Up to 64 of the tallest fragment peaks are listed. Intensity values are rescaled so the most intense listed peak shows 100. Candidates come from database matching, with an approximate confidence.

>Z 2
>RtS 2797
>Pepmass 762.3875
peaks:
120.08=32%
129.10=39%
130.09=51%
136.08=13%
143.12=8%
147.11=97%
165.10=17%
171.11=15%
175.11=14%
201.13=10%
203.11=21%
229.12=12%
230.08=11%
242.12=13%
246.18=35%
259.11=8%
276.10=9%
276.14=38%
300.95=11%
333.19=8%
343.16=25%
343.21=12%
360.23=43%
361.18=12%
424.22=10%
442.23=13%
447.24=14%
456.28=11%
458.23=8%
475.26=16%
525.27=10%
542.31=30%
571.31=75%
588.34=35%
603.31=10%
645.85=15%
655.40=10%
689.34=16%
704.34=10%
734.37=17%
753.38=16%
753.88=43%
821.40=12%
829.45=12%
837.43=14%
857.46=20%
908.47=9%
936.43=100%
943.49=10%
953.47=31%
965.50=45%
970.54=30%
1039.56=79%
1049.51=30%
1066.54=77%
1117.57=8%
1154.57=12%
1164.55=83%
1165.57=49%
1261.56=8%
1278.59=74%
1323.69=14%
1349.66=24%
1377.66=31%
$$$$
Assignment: RLWDYSDIDNVK
Confidence in the match: 99%
Molecular formula: C68H102N18O22 | Mass error: +12.4 ppm | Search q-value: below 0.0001 | Measured neutral mass: 1522.760 Da
Annotation: {"129.10": "y1-H2O", "130.09": "y1-NH3", "136.08": "immonium Y", "147.11": "y1", "201.13": "internal DI-CO", "229.12": "internal DI", "230.08": "internal DN", "246.18": "y2", "343.16": "internal IDN", "360.23": "y3", "442.23": "internal IDNV", "456.28": "b3", "458.23": "y4-NH3", "475.26": "y4", "571.31": "b4", "588.34": "y5", "689.34": "b11++", "734.37": "b5", "753.38": "precursor-H2O++", "753.88": "precursor-NH3++", "821.40": "b6", "936.43": "b7", "953.47": "y8", "1049.51": "b8", "1164.55": "b9", "1261.56": "b10-NH3", "1278.59": "b10", "1349.66": "y11-H2O", "1377.66": "b11"}

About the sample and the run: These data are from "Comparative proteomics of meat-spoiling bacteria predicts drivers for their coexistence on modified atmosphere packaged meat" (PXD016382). Sample conditions: material: bacterial cells; medium: meat simulation medium; time: exponential growth phase. The peptides come from proteins digested with trypsin. The instrument in this experiment was Q Exactive HF-X; ions were fragmented by HCD.